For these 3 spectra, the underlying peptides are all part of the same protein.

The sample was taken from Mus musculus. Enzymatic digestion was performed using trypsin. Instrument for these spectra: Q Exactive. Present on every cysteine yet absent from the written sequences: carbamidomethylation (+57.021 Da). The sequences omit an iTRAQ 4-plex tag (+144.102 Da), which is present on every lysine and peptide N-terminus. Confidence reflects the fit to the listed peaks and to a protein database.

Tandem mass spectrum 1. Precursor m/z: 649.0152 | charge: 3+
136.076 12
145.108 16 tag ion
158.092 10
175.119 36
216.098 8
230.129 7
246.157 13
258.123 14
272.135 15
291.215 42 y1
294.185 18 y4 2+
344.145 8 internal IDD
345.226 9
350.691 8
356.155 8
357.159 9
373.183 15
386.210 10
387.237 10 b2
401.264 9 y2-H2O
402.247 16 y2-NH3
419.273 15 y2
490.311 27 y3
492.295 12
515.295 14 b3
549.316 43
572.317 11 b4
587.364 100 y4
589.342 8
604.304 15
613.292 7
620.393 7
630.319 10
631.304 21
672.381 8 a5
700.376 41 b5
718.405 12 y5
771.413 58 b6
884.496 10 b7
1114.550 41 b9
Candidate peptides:
#1 LEQGQAIDDLMPAQK [0.99]

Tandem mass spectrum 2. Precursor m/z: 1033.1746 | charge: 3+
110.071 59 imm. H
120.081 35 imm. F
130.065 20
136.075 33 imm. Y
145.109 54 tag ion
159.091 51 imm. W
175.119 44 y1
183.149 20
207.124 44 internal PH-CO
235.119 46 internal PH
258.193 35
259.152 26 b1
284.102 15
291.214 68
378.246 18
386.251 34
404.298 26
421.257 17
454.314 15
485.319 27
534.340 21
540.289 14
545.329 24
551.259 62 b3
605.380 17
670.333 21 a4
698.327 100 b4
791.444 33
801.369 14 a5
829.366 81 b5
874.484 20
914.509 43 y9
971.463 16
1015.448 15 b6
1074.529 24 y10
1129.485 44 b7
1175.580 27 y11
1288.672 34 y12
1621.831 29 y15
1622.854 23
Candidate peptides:
#1 NYEFMWNPHLGYILTCPSNLGTGLR [0.99]

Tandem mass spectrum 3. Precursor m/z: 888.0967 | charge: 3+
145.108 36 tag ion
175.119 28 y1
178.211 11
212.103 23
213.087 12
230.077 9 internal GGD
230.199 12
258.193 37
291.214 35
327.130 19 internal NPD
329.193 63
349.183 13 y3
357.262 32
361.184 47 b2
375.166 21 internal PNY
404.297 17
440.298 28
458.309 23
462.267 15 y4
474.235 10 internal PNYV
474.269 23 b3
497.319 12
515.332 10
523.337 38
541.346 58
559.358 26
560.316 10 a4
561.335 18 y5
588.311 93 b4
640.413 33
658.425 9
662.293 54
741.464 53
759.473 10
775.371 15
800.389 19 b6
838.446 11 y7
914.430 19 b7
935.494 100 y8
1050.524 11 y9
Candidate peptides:
#1 TDLNPDNLQGGDDLDPNYVLSSR [0.99]

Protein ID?
Creatine kinase B-type (Ckb, Q04447).

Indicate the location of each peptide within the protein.
TDLNPDNLQGGDDLDPNYVLSSR (108-130), NYEFMWNPHLGYILTCPSNLGTGLR (268-292), LEQGQAIDDLMPAQK (367-381).

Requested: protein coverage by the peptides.
They cover 63 of 381 residues (17%).